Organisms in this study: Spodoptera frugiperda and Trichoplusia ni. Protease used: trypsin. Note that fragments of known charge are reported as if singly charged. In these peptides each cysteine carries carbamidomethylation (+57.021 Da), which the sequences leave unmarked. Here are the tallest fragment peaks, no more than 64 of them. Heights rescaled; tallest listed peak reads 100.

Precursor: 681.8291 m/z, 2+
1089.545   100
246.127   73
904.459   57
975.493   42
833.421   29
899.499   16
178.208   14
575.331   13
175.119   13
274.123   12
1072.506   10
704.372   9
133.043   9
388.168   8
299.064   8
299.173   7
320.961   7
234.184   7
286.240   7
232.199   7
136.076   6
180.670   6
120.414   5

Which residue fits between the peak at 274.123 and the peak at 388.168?
The residue matching the gap of 114.045 is asparagine (N), residue mass 114.043.

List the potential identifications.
{"CLNAAEEMGVIR": "99%"}

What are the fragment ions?
| m/z | ion |
|---|---|
| 1089.545 | y10 |
| 246.127 | a2 |
| 904.459 | y8 |
| 975.493 | y9 |
| 833.421 | y7 |
| 575.331 | y5 |
| 175.119 | y1 |
| 274.123 | b2 |
| 1072.506 | y10-NH3 |
| 704.372 | y6 |
| 133.043 | a1 |
| 388.168 | b3 |
| 299.173 | int(LNA) |

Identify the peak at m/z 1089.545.
The annotation at m/z 1089.545 is y10, which stands for the last 10 residues (NAAEEMGVIR), charge 1+.